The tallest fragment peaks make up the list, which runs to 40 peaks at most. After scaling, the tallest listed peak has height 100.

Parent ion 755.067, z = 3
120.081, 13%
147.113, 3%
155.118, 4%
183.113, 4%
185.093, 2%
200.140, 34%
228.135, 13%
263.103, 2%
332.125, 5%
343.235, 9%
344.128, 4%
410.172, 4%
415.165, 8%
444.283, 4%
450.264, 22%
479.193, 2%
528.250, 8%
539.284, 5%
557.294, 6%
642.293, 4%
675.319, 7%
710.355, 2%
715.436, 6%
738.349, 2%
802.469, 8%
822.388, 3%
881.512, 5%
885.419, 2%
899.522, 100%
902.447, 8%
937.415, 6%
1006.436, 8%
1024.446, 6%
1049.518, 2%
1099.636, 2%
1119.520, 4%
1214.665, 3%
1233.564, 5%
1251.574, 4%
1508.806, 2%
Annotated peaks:
immonium F 120.081
y1 147.113
internal-PS 185.093
a2 200.140
b2 228.135
internal-FD 263.103
y3 343.235
internal-PMD 344.128
internal-FFD 410.172
internal-PMDA 415.165
y4 444.283
y9^2 450.264
internal-PMDAI 528.250
internal-PSGTLT 557.294
b6 642.293
internal-PMDAIF 675.319
y7 715.436
b7-NH3 738.349
y8 802.469
y9-H2O 881.512
b8-NH3 885.419
y9 899.522
b8 902.447
b9 1049.518
y11 1099.636
y12 1214.665
b11-H2O 1233.564
b11 1251.574
y14 1508.806
Candidate: NLPMDAIFFDSIPSGTLTPVK (99%)
PTMs: none
Share of listed intensity explained: 86%
Taxon: Homo sapiens
Order taken from the database: N1-L2, P3-A6, G15-L17, P19-V20

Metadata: The sample originates from Homo sapiens. Experimental condition: strain: U2OS; material: cells; extract: SUMO-modified peptides enriched; method: Q Exactive HF, fractionated; fraction: fraction 5. Protein cleavage by trypsin. Fragmentation type: HCD.